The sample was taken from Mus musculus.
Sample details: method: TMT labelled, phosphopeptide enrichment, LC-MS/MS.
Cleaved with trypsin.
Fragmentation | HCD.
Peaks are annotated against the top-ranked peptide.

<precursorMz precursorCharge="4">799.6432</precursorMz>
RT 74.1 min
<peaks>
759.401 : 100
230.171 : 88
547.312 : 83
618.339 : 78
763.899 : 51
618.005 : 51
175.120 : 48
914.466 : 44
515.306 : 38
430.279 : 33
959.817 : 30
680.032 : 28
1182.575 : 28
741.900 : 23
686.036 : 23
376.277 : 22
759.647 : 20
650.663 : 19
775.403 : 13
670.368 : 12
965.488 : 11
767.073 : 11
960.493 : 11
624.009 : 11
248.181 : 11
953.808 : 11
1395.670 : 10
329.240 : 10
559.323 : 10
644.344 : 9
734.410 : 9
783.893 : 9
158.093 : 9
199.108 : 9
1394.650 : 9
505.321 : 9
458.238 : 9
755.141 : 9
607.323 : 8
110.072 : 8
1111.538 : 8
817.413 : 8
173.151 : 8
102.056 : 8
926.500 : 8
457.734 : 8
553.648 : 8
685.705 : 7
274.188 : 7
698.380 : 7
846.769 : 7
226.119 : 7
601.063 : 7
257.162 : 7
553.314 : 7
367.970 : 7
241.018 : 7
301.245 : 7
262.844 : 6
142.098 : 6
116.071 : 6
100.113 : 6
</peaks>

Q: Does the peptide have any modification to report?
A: Yes, this peptide carries a TMT 6/10/11-plex tag on the N-terminus, a TMT 6/10/11-plex tag on K10, phosphorylation on S11 and oxidation on M16.

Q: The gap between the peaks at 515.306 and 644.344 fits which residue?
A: Gap of 129.038 observed, consistent with residue mass 129.043 for glutamate (E).

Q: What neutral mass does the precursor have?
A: 3194.544 Da, i.e. (m/z − 1.00728) × 4.

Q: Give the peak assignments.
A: [(102.056, "imm. E"), (158.093, "y1-NH3"), (175.120, "y1"), (230.171, "intact tag"), (257.162, "y2-NH3"), (274.188, "y2"), (301.245, "a1"), (329.240, "b1"), (430.279, "y4"), (457.734, "y8²⁺"), (458.238, "b6²⁺"), (515.306, "b3"), (559.323, "y5"), (607.323, "b9²⁺"), (644.344, "b4"), (650.663, "b13³⁺"), (817.413, "y7"), (914.466, "y8"), (926.500, "b13-H3PO4²⁺"), (1111.538, "y10-CH4SO"), (1182.575, "y11-CH4SO")]

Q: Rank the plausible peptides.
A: (tmt)-VADEDRLGQK(tmt)S(ph)PDANM(ox)PEEEGVVR
Confidence: near certain

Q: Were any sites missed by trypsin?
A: 2; cleavage was missed after R6 and K10.

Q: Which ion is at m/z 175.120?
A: That's y1 at m/z 175.120, in other words the last residue (R), charge 1+.

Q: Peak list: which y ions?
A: y1, y2, y4, y5, y7 and y8.

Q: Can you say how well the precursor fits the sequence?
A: m/z (calc) = 799.6403; error = +3.6 ppm.